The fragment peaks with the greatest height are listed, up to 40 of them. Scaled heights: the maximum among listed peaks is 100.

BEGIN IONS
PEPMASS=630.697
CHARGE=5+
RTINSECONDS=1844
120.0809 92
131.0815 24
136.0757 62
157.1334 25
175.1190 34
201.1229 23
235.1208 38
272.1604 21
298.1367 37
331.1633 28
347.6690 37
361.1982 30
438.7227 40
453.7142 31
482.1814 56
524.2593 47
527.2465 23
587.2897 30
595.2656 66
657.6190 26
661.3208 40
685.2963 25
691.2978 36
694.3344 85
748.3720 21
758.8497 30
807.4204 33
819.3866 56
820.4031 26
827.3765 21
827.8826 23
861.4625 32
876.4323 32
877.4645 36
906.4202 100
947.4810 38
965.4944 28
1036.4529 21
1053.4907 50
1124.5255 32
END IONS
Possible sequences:
1. C[Carbamidomethyl]SPHLVLSALTSDN[Deamidated]HGATYAFSGTHYWR: strong, 90%
Mods: carbamidomethylation on C1 and deamidation on N14
Chemical formula: C140H201N39O43S
Calculated monoisotopic mass: 3148.4461 Da
Share of listed intensity explained: 86%
Bond coverage: 17 of 27
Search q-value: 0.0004
From protein: Hemopexin (HPX, P02790)
Position in protein: 257-284
Observed mass: 3148.449 Da
Order not fixed by the main ion series: C1-H4, S8-A9, S12-N14, G16-Y19, G23-T24
Peaks accounted for: immonium F at 120.0809 | immonium Y at 136.0757 | y1 at 175.1190 | internal LS at 201.1229 | internal PH at 235.1208 | internal LSA at 272.1604 | b5^2+ at 298.1367 | y4^2+ at 331.1633 | b6^2+ at 347.6690 | y2 at 361.1982 | b8-18^2+ at 438.7227 | y7^2+ at 453.7142 | b4 at 482.1814 | y3 at 524.2593 | y8^2+ at 527.2465 | b5 at 595.2656 | y17^3+ at 657.6190 | y4 at 661.3208 | y18^3+ at 691.2978 | b6 at 694.3344 | y13^2+ at 758.8497 | b7 at 807.4204 | y6 at 819.3866 | y14^2+ at 827.3765 | y14^2+ isotope at 827.8826 | b8-18 at 876.4323 | y7 at 906.4202 | b9-18 at 947.4810 | b9 at 965.4944 | y18^2+ at 1036.4529 | y8 at 1053.4907 | y9 at 1124.5255

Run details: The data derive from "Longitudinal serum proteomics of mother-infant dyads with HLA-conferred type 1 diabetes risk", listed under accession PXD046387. Source species: Homo sapiens. Recorded for this sample: material: cord blood serum; clinical group: HLA-conferred type 1 diabetes risk; time: birth. Cleavage enzyme: trypsin. MS/MS on Q Exactive HF, fragmentation by HCD.